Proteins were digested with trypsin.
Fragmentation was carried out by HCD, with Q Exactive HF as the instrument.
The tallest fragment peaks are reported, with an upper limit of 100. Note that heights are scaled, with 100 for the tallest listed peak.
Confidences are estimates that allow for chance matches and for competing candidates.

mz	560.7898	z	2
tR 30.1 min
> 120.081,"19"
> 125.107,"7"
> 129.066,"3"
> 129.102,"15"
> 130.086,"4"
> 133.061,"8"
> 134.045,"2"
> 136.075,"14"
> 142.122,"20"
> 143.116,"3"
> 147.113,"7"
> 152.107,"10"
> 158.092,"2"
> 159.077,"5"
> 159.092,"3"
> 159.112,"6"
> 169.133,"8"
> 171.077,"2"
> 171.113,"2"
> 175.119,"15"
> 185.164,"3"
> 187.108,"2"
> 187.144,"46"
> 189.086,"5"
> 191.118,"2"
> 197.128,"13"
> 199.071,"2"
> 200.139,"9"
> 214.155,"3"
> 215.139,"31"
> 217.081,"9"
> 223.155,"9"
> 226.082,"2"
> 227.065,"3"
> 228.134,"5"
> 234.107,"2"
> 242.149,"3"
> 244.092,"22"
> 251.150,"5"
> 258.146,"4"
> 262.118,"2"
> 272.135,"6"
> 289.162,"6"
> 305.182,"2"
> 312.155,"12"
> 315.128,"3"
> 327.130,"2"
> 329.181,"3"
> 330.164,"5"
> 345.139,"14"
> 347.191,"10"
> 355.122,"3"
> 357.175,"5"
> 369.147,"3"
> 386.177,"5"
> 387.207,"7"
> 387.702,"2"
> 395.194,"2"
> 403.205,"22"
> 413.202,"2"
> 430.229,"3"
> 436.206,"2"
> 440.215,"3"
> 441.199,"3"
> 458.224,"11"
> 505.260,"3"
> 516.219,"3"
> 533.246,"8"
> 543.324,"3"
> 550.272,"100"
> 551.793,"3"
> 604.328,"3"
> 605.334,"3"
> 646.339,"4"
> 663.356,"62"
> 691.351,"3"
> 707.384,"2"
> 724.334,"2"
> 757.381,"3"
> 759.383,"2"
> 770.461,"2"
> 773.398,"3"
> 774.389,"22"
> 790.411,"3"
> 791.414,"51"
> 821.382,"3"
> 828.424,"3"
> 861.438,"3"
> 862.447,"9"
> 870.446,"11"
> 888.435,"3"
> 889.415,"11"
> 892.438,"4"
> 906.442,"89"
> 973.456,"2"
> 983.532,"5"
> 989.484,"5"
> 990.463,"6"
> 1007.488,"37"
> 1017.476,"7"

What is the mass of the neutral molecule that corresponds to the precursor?
The expression (m/z − 1.00728) × 2 evaluates to 1119.565 Da.

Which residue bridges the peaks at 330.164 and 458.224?
The gap equals 128.060 and corresponds to glutamine (Q), which has a residue mass of 128.059.

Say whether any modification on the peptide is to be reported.
The answer is no.

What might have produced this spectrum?
LTDQIFNNR [0.99]

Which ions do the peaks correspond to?
- imm(F), 120.08
- y1-NH3, 158.09
- y1, 175.12
- a2, 187.14
- internal TD-CO, 189.09
- b2-H2O, 197.13
- internal TD-H2O, 199.07
- internal QI-CO, 214.16
- b2, 215.14
- internal TD, 217.08
- internal QI, 242.15
- internal DQ, 244.09
- internal FN, 262.12
- y2-NH3, 272.14
- y2, 289.16
- b3-H2O, 312.16
- internal TDQ-H2O, 327.13
- b3, 330.16
- internal TDQ, 345.14
- internal DQI, 357.18
- y3-NH3, 386.18
- y3, 403.21
- a4, 430.23
- b4-H2O, 440.22
- b4-NH3, 441.20
- b4, 458.22
- y4-NH3, 533.25
- y4, 550.27
- y5, 663.36
- y6-NH3, 774.39
- y6, 791.41
- y7-H2O, 888.44
- y7-NH3, 889.42
- y7, 906.44
- y8-H2O, 989.48
- y8-NH3, 990.46
- y8, 1007.49